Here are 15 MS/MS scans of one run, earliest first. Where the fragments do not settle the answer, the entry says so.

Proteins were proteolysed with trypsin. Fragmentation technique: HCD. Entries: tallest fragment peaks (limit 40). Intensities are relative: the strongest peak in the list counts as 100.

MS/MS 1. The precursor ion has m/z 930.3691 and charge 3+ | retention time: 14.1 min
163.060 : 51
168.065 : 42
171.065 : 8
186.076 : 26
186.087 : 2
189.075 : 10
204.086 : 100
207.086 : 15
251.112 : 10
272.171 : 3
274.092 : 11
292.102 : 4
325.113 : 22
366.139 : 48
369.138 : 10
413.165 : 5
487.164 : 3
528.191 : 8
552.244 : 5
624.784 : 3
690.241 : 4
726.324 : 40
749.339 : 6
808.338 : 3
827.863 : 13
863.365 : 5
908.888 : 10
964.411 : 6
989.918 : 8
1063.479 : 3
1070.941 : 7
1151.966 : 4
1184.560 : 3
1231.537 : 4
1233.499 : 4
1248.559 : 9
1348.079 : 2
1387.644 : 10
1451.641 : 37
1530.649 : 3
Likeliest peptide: ANVTSENNM(ox)PR with an N-glycan of about 1541 Da, composition not settled
Confidence: strong
Identified fragments: 204.086 is HexNAc; 366.139 is HexHexNAc; 168.065 is HexNAc-2H2O; 726.324 is Y1²⁺; 1451.641 is Y1; 186.076 is HexNAc-H2O; 827.863 is Y2²⁺; 908.888 is Y3²⁺; 1248.559 is Y0; 528.191 is Hex2HexNAc; 989.918 is Y4²⁺; 1070.941 is Y5²⁺; 964.411 is y8; 863.365 is y7; 552.244 is Y2³⁺; 624.784 is Y0²⁺; 272.171 is y2; 1063.479 is y9; 186.087 is b2

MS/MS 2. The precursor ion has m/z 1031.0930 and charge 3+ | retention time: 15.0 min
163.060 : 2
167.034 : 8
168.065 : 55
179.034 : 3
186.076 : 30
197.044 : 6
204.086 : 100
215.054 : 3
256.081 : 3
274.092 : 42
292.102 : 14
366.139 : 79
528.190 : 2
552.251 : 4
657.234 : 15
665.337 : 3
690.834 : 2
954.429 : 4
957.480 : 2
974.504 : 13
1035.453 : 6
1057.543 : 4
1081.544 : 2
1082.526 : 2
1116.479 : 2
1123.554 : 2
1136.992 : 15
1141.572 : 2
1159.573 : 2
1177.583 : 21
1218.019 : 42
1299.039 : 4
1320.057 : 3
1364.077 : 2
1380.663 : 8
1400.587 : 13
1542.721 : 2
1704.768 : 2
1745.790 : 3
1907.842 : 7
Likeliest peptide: N(HexNAc5Hex5NeuAc1)QTHAIYK
Confidence: strong
Chemical formula: C124H199N19O71
Calculated mass: 3090.2545 Da
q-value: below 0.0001
Identified fragments: 204.086 is HexNAc; 366.139 is HexHexNAc; 168.065 is HexNAc-2H2O; 274.092 is NeuAc-H2O; 186.076 is HexNAc-H2O; 1177.583 is Y1; 657.234 is HexHexNAcNeuAc; 292.102 is NeuAc; 974.504 is Y0; 1380.663 is Y2; 552.251 is b5; 665.337 is b6; 528.190 is Hex2HexNAc; 690.834 is Y2²⁺; 1704.768 is Y4; 1542.721 is Y3

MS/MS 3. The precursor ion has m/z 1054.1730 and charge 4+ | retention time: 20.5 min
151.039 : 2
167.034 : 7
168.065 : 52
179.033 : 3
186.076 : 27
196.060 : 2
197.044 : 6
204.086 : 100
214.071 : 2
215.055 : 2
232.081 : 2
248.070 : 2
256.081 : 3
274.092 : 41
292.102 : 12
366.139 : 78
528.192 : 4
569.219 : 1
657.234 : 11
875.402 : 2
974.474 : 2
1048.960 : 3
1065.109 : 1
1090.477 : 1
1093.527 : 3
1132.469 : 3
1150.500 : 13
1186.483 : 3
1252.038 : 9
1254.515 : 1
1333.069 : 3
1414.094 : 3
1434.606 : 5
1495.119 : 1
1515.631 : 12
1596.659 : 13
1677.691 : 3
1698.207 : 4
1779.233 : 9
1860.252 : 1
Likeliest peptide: none found

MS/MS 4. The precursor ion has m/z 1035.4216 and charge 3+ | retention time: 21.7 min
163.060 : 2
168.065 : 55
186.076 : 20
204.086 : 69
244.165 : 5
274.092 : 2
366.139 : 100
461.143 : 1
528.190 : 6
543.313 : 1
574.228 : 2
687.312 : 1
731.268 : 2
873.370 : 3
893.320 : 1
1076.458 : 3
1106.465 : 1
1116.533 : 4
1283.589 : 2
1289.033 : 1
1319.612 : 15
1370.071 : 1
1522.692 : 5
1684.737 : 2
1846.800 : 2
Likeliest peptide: N(HexNAc5Hex6)EC(cam)GILADPK
Confidence: strong
Chemical formula: C122H202N18O72S
Calculated mass: 3103.2419 Da
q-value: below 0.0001
Identified fragments: 366.139 is HexHexNAc; 204.086 is HexNAc; 168.065 is HexNAc-2H2O; 186.076 is HexNAc-H2O; 1319.612 is Y1; 528.190 is Hex2HexNAc; 244.165 is y2; 1522.692 is Y2; 1116.533 is Y0; 873.370 is b8; 574.228 is b5; 1684.737 is Y3; 1846.800 is Y4; 543.313 is y5; 687.312 is b6; 461.143 is b4

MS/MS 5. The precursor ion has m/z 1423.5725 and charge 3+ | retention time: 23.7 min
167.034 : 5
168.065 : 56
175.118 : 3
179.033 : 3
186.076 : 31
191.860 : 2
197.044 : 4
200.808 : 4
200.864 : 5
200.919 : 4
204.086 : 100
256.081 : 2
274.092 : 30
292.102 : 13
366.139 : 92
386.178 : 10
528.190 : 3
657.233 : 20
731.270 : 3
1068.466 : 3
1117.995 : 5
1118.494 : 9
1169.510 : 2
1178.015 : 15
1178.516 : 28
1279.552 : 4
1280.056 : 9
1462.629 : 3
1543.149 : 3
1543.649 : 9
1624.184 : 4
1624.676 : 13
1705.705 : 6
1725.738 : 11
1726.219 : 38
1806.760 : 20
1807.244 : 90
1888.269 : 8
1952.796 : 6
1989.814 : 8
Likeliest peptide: none found

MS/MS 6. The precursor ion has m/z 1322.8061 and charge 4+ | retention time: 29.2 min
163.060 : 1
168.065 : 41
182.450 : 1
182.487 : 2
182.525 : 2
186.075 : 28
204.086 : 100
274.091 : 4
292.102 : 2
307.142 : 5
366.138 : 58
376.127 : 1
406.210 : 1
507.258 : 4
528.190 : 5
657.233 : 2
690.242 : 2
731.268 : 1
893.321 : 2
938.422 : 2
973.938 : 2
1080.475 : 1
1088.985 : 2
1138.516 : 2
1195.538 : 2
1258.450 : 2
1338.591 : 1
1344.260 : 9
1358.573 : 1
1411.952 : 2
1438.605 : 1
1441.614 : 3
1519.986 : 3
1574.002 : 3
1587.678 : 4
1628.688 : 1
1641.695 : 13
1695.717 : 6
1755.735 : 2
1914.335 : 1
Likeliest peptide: C(cam)SQKPVTHC(cam)VEDGTYLATEVNPADTC(cam)C(cam)NITVC(cam)K with an N-glycan of about 1461 Da, composition not settled
Confidence: strong
Identified fragments: 204.086 is HexNAc; 366.138 is HexHexNAc; 168.065 is HexNAc-2H2O; 186.075 is HexNAc-H2O; 1344.260 is Y1³⁺; 528.190 is Hex2HexNAc; 307.142 is y2; 507.258 is y4; 1441.614 is b12; 1574.002 is Y5³⁺; 1519.986 is Y4³⁺; 1138.516 is b20²⁺; 938.422 is b16²⁺; 1195.538 is b21²⁺; 1088.985 is b19²⁺; 1411.952 is Y2³⁺; 973.938 is b17²⁺; 1438.605 is y12; 406.210 is y3; 1914.335 is Y0²⁺; 1080.475 is b9-H2O; 376.127 is b3

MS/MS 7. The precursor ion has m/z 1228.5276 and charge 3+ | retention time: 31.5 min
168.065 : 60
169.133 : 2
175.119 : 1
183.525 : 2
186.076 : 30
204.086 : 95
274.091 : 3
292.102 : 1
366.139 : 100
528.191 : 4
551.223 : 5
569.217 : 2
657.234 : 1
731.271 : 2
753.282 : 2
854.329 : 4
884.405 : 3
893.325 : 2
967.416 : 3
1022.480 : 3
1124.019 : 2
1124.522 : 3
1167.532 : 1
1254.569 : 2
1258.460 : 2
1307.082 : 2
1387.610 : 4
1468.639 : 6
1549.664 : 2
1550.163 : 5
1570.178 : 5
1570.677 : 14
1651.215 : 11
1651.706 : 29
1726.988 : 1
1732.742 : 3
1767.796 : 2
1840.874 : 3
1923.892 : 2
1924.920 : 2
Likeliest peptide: YLPVNSSLLTSDC(cam)SER plus an N-glycan near 1841 Da; its composition is open, taking the precursor as the M+2 isotope peak
Confidence: strong
Identified fragments: 366.139 is HexHexNAc; 204.086 is HexNAc; 168.065 is HexNAc-2H2O; 186.076 is HexNAc-H2O; 551.223 is y4; 528.191 is Hex2HexNAc; 854.329 is y7; 1124.522 is Y2²⁺ M+1; 1022.480 is Y1²⁺; 274.091 is NeuAc-H2O; 1840.874 is Y0; 967.416 is y8; 1124.019 is Y2²⁺; 753.282 is y6; 1254.569 is y11; 1167.532 is y10; 175.119 is y1; 292.102 is NeuAc; 657.234 is HexHexNAcNeuAc

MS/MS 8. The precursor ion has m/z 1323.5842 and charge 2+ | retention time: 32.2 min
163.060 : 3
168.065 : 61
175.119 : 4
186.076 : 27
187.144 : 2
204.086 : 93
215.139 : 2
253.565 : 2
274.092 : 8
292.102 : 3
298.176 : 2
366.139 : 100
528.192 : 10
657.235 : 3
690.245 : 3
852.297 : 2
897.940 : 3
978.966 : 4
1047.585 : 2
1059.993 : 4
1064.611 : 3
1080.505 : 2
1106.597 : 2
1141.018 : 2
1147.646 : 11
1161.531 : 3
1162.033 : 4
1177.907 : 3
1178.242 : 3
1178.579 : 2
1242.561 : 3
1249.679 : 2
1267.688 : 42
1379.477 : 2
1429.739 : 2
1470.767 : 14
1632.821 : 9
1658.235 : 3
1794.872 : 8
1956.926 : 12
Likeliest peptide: TLTLFNVTR with an N-glycan of about 1582 Da, composition not settled
Confidence: strong
Identified fragments: 366.139 is HexHexNAc; 204.086 is HexNAc; 168.065 is HexNAc-2H2O; 1267.688 is Y1; 186.076 is HexNAc-H2O; 1470.767 is Y2; 1956.926 is Y5; 528.192 is Hex2HexNAc; 1632.821 is Y3; 1794.872 is Y4; 175.119 is y1; 978.966 is Y5²⁺; 1064.611 is Y0; 897.940 is Y4²⁺; 215.139 is b2; 187.144 is a2; 298.176 is b3-H2O

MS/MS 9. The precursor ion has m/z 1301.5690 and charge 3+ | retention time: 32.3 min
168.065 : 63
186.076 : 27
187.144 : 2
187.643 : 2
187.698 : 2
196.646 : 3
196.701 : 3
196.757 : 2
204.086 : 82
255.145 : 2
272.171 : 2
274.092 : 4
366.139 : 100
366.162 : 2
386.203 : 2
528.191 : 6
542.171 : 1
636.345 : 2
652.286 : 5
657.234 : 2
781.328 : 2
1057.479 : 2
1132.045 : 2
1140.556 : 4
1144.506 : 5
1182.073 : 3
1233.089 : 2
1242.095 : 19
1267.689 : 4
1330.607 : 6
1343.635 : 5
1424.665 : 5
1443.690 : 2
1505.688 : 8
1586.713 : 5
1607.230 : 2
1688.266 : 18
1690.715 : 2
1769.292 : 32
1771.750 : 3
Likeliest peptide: TINGIHSNISVSYLEGC(cam)YPR plus an N-glycan near 1623 Da; its composition is open
Confidence: strong
Identified fragments: 366.139 is HexHexNAc; 204.086 is HexNAc; 168.065 is HexNAc-2H2O; 186.076 is HexNAc-H2O; 1242.095 is Y1²⁺; 1505.688 is Y4²⁺; 1330.607 is y11; 528.191 is Hex2HexNAc; 1144.506 is y9; 1343.635 is Y2²⁺; 652.286 is y5; 1586.713 is Y5²⁺; 1424.665 is Y3²⁺; 1140.556 is Y0²⁺; 636.345 is b6; 386.203 is b4; 272.171 is y2; 1443.690 is y12; 187.144 is a2; 1057.479 is y8; 781.328 is y6; 255.145 is y2-NH3

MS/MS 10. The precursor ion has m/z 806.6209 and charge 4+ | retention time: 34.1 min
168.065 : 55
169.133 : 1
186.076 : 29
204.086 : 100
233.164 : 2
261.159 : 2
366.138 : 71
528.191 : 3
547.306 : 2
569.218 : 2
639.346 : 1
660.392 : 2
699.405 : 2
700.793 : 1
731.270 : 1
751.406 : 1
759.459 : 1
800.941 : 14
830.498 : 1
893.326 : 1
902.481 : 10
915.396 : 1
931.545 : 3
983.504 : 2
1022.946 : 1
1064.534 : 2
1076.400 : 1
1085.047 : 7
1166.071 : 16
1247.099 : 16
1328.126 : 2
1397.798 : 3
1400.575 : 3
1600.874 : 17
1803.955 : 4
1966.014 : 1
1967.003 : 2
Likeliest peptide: VPGN(HexNAc5Hex5)VTAVLGETLK
Confidence: strong
Chemical formula: C132H223N21O70
Calculated mass: 3222.4536 Da
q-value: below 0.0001
Identified fragments: 204.086 is HexNAc; 366.138 is HexHexNAc; 168.065 is HexNAc-2H2O; 186.076 is HexNAc-H2O; 1600.874 is Y1; 800.941 is Y1²⁺; 902.481 is Y2²⁺; 1803.955 is Y2; 1397.798 is Y0; 931.545 is y9; 528.191 is Hex2HexNAc; 1064.534 is Y4²⁺; 983.504 is Y3²⁺; 699.405 is Y0²⁺; 660.392 is y6; 1967.003 is Y3 M+1; 547.306 is y5; 830.498 is y8; 169.133 is a2; 1966.014 is Y3; 759.459 is y7; 639.346 is b7

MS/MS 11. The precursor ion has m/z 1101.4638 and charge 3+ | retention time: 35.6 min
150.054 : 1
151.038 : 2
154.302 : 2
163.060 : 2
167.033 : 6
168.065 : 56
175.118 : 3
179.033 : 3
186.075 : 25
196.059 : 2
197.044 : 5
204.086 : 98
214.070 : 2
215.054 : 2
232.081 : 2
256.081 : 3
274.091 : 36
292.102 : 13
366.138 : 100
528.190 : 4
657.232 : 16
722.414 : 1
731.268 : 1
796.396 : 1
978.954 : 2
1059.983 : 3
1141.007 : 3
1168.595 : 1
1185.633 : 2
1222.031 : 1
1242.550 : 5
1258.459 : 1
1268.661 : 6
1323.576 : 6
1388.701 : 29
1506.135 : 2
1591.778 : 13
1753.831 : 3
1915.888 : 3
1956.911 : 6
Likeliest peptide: SYN(HexNAc5Hex5NeuAc1)VTSVLFR
Confidence: strong
Chemical formula: C135H216N20O74
Calculated mass: 3301.3754 Da
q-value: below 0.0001
Identified fragments: 366.138 is HexHexNAc; 204.086 is HexNAc; 168.065 is HexNAc-2H2O; 274.091 is NeuAc-H2O; 1388.701 is Y1; 186.075 is HexNAc-H2O; 657.232 is HexHexNAcNeuAc; 292.102 is NeuAc; 1591.778 is Y2; 528.190 is Hex2HexNAc; 1915.888 is Y4; 1753.831 is Y3; 175.118 is y1; 1185.633 is Y0; 722.414 is y6; 796.396 is Y2²⁺

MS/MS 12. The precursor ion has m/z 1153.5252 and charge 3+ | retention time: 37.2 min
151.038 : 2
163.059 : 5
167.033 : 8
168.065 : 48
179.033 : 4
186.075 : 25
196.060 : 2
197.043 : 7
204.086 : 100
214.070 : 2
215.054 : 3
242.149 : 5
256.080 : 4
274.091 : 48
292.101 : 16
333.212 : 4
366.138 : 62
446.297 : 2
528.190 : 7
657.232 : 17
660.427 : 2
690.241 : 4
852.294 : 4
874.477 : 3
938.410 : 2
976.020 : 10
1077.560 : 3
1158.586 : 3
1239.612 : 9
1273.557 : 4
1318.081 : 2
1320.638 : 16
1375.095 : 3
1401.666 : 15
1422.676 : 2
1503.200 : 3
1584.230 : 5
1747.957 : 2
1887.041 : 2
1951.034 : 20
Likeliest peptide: LQLSNGN(HexNAc3Hex5NeuAc1)M(ox)TLTLLSVK
Confidence: strong
Chemical formula: C140H240N24O73S
Calculated mass: 3457.5526 Da
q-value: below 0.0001
Identified fragments: 204.086 is HexNAc; 366.138 is HexHexNAc; 168.065 is HexNAc-2H2O; 274.091 is NeuAc-H2O; 186.075 is HexNAc-H2O; 1951.034 is Y1; 657.232 is HexHexNAcNeuAc; 292.101 is NeuAc; 1320.638 is Y5²⁺; 976.020 is Y1²⁺; 1239.612 is Y4²⁺; 528.190 is Hex2HexNAc; 242.149 is b2; 333.212 is y3; 1158.586 is Y3²⁺; 874.477 is Y0²⁺; 1077.560 is Y2²⁺; 1747.957 is Y0; 660.427 is y6; 446.297 is y4

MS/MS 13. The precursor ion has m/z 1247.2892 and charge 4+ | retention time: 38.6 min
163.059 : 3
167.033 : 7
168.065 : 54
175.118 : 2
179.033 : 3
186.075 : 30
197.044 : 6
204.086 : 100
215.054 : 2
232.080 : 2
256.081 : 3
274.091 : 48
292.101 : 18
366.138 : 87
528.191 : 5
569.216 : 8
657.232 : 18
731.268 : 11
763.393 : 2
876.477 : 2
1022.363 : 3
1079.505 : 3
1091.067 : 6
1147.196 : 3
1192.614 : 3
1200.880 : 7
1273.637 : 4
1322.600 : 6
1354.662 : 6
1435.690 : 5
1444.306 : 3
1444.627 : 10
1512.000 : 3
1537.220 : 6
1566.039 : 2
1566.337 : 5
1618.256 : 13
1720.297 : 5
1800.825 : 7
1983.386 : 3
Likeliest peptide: unknown

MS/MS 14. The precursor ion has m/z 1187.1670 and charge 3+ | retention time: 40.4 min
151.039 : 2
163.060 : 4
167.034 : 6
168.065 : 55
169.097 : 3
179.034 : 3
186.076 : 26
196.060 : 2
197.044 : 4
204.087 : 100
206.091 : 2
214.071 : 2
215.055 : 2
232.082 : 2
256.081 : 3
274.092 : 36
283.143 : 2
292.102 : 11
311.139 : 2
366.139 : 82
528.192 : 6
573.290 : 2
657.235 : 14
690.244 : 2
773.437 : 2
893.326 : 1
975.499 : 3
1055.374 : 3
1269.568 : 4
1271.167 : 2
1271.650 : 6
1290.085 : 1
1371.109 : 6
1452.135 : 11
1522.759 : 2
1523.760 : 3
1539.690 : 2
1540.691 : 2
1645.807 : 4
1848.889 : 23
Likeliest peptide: YFFN(HexNAc4Hex5NeuAc1)VSDEAALLEK
Confidence: strong
Chemical formula: C150H231N21O77
Calculated mass: 3558.4806 Da
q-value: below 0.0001
Identified fragments: 204.087 is HexNAc; 366.139 is HexHexNAc; 168.065 is HexNAc-2H2O; 274.092 is NeuAc-H2O; 186.076 is HexNAc-H2O; 1848.889 is Y1; 657.235 is HexHexNAcNeuAc; 292.102 is NeuAc; 528.192 is Hex2HexNAc; 1645.807 is Y0; 1269.568 is Y5²⁺; 975.499 is y9; 283.143 is a2; 311.139 is b2; 773.437 is y7

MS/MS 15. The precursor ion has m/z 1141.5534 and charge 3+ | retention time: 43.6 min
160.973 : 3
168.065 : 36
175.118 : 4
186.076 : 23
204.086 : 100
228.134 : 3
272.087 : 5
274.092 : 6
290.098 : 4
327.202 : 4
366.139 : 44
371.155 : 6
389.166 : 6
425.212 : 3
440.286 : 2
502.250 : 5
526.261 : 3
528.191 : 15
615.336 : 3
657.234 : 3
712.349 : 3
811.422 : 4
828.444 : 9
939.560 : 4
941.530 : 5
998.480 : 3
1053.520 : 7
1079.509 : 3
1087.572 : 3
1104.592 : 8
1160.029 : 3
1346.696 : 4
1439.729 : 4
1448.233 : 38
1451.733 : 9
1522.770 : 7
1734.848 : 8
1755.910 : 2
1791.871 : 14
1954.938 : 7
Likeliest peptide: SDSVILNVLYGPDAPTISPLNTSYR with an N-glycan of about 730 Da, composition not settled
Confidence: strong
Identified fragments: 204.086 is HexNAc; 366.139 is HexHexNAc; 1448.233 is Y1²⁺; 168.065 is HexNAc-2H2O; 186.076 is HexNAc-H2O; 528.191 is Hex2HexNAc; 828.444 is b8; 1104.592 is b10; 371.155 is b4-H2O; 389.166 is b4; 272.087 is b3-H2O; 502.250 is b5; 941.530 is b9; 811.422 is b8-NH3; 175.118 is y1; 290.098 is b3; 327.202 is internal-LNV; 1346.696 is Y0²⁺; 1087.572 is b10-NH3; 615.336 is b6; 712.349 is b7-NH3; 526.261 is y4; 425.212 is y3; 228.134 is internal-LN; 1755.910 is b17; 440.286 is internal-VILN